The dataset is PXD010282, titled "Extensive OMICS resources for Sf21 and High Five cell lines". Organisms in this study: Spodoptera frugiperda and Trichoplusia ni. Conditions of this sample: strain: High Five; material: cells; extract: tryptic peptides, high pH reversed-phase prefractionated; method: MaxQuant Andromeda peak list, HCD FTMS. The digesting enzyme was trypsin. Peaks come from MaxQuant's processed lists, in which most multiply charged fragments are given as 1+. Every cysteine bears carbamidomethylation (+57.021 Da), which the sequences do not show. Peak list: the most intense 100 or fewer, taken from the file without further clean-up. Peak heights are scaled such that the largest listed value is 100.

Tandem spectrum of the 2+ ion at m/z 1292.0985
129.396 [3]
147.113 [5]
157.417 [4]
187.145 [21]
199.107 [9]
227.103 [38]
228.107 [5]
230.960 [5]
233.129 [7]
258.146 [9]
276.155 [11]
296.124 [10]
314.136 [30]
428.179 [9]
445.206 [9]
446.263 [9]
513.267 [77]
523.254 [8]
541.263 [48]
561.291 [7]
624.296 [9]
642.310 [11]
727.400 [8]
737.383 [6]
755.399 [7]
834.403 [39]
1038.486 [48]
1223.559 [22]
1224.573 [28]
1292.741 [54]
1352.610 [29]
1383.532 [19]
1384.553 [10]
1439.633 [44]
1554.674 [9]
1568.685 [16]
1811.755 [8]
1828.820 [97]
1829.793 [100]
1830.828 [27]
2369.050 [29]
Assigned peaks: 1828.82 is y16 | 1038.49 is y9 | 541.26 is PESGGL internal | 1439.63 is y13 | 834.40 is y7 | 227.10 is PE internal | 314.14 is PES internal | 1352.61 is y12 | 2369.05 is y22 | 1223.56 is y11 | 187.15 is a2 | 1568.69 is y14 | 642.31 is b7 | 276.16 is y2 | 296.12 is PES-H2O internal | 624.30 is b7-H2O | 446.26 is y4 | 428.18 is PESGG internal | 199.11 is PE-CO internal | 258.15 is y2-H2O | 727.40 is a8 | 1811.76 is y16-NH3 | 561.29 is y5 | 755.40 is b8 | 737.38 is b8-H2O | 228.11 is PE internal M+1 | 147.11 is y1
Rank 1: TLPESGGLPYESEGQGFSWDAVEK (prob. 0.99)
PTMs: none
Formula: C115H167N27O41
Calculated monoisotopic mass: 2582.1813 Da
Share of listed intensity explained: 62%
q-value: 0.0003
Protein match: Protein misato (LOC113502532, A0A7E5WIH3)
Order taken from the database: T1-L2, P3-G7, P9-Y10, G14-Q15, G16-F17, S18-W19, A21-V22